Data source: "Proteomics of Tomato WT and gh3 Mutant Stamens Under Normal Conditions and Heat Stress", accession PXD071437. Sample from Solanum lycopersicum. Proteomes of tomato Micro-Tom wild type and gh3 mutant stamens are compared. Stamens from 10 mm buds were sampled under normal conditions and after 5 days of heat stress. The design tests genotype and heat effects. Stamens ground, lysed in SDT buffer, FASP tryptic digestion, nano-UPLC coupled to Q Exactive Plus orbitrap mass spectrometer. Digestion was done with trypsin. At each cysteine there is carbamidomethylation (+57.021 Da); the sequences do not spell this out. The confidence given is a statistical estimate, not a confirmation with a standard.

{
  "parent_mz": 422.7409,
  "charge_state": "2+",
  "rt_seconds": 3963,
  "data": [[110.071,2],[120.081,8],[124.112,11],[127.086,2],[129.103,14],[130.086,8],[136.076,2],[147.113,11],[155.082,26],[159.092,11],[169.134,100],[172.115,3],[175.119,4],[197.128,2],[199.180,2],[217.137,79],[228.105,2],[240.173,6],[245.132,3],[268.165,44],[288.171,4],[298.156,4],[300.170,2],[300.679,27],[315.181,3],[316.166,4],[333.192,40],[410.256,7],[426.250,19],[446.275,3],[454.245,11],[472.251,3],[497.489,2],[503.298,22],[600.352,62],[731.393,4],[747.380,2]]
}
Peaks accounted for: 147.113 (y1), 333.192 (y2), 446.275 (y3), 503.298 (y4), 600.352 (y5), 300.679 (y5(2+)), 731.393 (y6), 245.132 (b2), 129.103 (y1-18), 130.086 (y1-17), 315.181 (y2-18), 316.166 (y2-17), 217.137 (a2), 127.086 (int(PG-28)), 155.082 (int(PG)), 268.165 (int(PGL)), 300.170 (int(LW)), 454.245 (int(PGLW)), 159.092 (imm W)
Best match: IMPGLWK
Certainty: almost certain, 99%
Modified residues: none
Elemental formula: C41H65N9O8S
Error: -0.5 ppm
Cleavages seen: 6 of 6
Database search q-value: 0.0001
Observed mass: 843.467 Da
Order taken from the database: none